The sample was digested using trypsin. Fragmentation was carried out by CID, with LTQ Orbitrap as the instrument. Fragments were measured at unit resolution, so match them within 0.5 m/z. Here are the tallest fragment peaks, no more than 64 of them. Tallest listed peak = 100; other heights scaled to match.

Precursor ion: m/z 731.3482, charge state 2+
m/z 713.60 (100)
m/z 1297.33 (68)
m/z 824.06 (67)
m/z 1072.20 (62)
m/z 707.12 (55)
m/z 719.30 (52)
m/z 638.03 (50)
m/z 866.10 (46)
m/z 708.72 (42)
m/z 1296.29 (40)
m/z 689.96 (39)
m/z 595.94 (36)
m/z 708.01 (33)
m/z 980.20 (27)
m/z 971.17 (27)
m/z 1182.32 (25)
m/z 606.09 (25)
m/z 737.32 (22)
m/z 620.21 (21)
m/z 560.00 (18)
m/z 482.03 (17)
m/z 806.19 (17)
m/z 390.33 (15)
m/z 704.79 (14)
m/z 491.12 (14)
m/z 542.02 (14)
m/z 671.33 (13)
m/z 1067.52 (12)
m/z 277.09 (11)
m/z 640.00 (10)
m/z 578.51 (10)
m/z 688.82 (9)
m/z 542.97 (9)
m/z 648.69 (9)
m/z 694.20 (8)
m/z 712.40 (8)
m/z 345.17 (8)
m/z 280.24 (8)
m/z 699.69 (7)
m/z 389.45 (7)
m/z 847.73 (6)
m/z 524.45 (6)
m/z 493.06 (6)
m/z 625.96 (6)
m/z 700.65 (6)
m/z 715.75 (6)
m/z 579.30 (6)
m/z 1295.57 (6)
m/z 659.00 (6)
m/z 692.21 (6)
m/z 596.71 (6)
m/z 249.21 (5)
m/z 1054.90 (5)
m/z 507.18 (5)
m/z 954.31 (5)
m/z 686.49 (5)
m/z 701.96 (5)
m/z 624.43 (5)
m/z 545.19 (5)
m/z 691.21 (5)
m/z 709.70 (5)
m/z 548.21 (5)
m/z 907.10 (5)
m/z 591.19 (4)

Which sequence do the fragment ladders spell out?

At charge 2+, a precursor m/z of 731.3482 gives a neutral mass of 1460.682 Da.

y ions, from the C-terminus, starting at water plus a proton (19.018):
y? 482.03: +463.01 = an unread stretch
y? 595.94: +113.91 = N
y? 824.06: +228.12 = maybe D + L/I, or E + V, or M + P, or N + N; order not shown
y? 971.17: +147.11 = F
y? 1072.20: +101.03 = T
The gap from the last y ion to the whole peptide (MH+) is 389.49, which corresponds to an unread stretch

For the b series, read from the N-terminus and start from a proton (1.007):
b2 277.09: +276.08 = maybe E + F, or E + M(+15.99), or L/I + Y; order not shown
b4 491.12: +214.03 = maybe D + V, or L/I + T; order not shown
b5 638.03: +146.91 = F
b6 737.32: +99.29 = V
b7 866.10: +128.78 = E
b8 980.20: +114.10 = N
b9 1067.52: +87.32 = S
b10 1182.32: +114.80 = D
b11 1296.29: +113.97 = N
Subtracting water and the last b ion from MH+: 147.39 = F

b 277.09 plus y 1072.20 differs from the neutral mass plus two protons by 113.41 = L/I

From these steps alone: <276.08>LTFVENSDNF. Read L as L or I.

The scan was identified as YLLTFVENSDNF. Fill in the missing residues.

276.08: YL, 276.147 by calculation
The peptide's calculated mass is 1460.682 Da.

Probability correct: 99%
Marked peaks: 277.09 [b2], 482.03 [y4], 491.12 [b4], 595.94 [y5], 620.21 [b5-H2O], 638.03 [b5], 719.30 [b6-H2O], 737.32 [b6], 806.19 [y7-H2O], 824.06 [y7], 866.10 [b7], 971.17 [y8], 980.20 [b8], 1067.52 [b9], 1072.20 [y9], 1182.32 [b10], 1296.29 [b11]